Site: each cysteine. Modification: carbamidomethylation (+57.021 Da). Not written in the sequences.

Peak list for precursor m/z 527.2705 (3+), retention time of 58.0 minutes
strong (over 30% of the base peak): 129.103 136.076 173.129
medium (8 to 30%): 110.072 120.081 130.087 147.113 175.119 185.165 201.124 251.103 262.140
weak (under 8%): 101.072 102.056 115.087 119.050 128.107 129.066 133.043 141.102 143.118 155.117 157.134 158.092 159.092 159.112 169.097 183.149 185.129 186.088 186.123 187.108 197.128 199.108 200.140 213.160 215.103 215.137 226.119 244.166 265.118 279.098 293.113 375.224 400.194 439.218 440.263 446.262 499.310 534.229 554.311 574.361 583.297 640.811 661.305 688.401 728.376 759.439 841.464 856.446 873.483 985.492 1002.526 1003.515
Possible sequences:
#1 SLVDYENANKALDK (prob. 0.99)
Formula: C68H110N18O25
Calculated monoisotopic mass: 1578.7890 Da
From protein: Sorting nexin-6 (SNX6, Q9UNH7)
Species: Homo sapiens
Order taken from the database: S1-L2
Assignments: 102.056 [Imm-E], 129.103 [y1-H2O], 130.087 [y1-NH3], 136.076 [Imm-Y], 147.113 [y1], 157.134 [internal-AL-CO], 158.092 [internal-NA-CO], 173.129 [a2], 185.129 [internal-AL], 185.165 [internal-LV-CO], 186.088 [internal-NA], 187.108 [internal-VD-CO], 200.140 [internal-KA], 201.124 [b2], 213.160 [internal-LV], 215.103 [internal-VD], 251.103 [internal-DY-CO], 262.140 [y2], 265.118 [internal-YE-CO], 279.098 [internal-DY], 293.113 [internal-YE], 375.224 [y3], 446.262 [y4], 574.361 [y5], 583.297 [y10²⁺], 640.811 [y11²⁺], 688.401 [y6], 759.439 [y7], 873.483 [y8], 985.492 [y9-NH3], 1002.526 [y9]

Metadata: The specimen is from Homo sapiens. Recorded for this sample: material: peripheral blood mononuclear cells; treatment: inflammatory stimulation plus dexamethasone; extract: cytoplasmic proteins. Digestion of the proteins employed trypsin. The experiment used HCD for fragmentation.